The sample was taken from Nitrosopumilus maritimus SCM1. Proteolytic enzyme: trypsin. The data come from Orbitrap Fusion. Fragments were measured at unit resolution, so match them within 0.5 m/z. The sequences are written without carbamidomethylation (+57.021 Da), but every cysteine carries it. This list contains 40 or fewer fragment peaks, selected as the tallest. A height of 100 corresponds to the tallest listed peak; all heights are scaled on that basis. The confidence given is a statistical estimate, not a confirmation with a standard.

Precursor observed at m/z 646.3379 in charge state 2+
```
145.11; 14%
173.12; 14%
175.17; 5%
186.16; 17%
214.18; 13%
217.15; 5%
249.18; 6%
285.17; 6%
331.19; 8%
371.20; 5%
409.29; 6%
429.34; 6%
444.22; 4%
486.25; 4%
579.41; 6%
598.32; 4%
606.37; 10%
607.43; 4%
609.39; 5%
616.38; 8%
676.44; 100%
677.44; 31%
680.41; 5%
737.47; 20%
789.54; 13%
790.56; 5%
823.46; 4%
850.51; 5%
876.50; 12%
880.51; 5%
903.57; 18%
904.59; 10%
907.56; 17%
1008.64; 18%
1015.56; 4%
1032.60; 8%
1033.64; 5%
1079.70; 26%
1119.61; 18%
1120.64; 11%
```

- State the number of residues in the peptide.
  Residue count: 12.

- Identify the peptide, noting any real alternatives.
  TASENLPGLAYR (confidence 99%)

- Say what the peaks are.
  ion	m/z
y1	175.17
y3	409.29
y5	579.41
y6	676.44
y7	789.54
y8	903.57
y9	1032.60
y10	1119.61
b2	173.12
b6	616.38
y9-NH3	1015.56
b4-H2O	371.20
b5-NH3	486.25
b6-H2O	598.32
a2	145.11
y6 13C	677.44
y7 13C	790.56
y8 13C	904.59
y9 13C	1033.64
y10 13C	1120.64

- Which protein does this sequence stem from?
  histidine kinase (Nmar_1349, A9A2K6), residues 483 to 494.

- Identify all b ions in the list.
  b2 and b6.

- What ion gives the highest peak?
  The identity of the m/z 676.44 peak is y6: the last 6 residues (PGLAYR), charge 1+.

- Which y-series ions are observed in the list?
  y1, y3, y5, y6, y7, y8, y9 and y10.